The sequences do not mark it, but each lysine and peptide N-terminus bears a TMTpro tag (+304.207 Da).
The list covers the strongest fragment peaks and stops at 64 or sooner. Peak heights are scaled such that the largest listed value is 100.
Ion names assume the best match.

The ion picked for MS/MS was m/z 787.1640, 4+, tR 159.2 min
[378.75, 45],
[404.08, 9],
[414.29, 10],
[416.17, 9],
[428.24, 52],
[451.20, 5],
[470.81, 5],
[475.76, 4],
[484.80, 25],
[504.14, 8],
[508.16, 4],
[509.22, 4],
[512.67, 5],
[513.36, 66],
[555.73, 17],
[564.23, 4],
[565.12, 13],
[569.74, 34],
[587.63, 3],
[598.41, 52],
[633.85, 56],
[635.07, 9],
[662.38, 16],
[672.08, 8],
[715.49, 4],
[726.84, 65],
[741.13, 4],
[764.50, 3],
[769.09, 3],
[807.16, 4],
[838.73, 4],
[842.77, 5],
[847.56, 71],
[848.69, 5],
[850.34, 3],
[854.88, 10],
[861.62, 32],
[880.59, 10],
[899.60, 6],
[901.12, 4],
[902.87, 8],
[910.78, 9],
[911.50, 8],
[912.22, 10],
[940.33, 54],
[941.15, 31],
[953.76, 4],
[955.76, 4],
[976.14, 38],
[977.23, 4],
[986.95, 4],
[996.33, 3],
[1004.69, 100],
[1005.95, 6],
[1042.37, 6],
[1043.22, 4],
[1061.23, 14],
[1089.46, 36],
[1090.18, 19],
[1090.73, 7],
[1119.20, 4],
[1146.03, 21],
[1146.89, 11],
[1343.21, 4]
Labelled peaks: 378.75 = b5++, 416.17 = y4, 428.24 = b6++, 484.80 = b7++, 513.36 = b8++, 569.74 = b9++, 598.41 = b10++, 633.85 = b11++, 662.38 = b12++, 726.84 = y21+++ or b13++, 847.56 = y15++, 902.87 = y16-H2O++, 910.78 = b24+++, 912.22 = y16++, 940.33 = y17++, 976.14 = y18++, 1004.69 = y19++, 1061.23 = y20++, 1089.46 = y21++, 1146.03 = y22++
Sequence: AAGHDVIGLGAGEPDFNTPQHIIDAAVR - very likely
Modifications: only the fixed ones | Monoisotopic mass: 3144.6277 Da | Precursor error: -0.3 ppm | Intensity explained: 71% | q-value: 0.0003

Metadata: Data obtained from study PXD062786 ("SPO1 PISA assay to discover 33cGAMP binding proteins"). The origin of the sample is Bacillus phage SPO1. Infected lysate plus ligand (200 µM) heated 48–58 °C; soluble fraction reduced, alkylated, precipitated, trypsin/LysC digested, TMTpro 16-plex labelled, pooled, high-pH fractionated (6); Orbitrap Eclipse with FAIMS, 180-min nanoLC, SPS-MS3 quantification. Digestion protease: trypsin. Instrument: Orbitrap Eclipse; fragmentation: CID. MS2 resolution: low (0.5 m/z tolerance).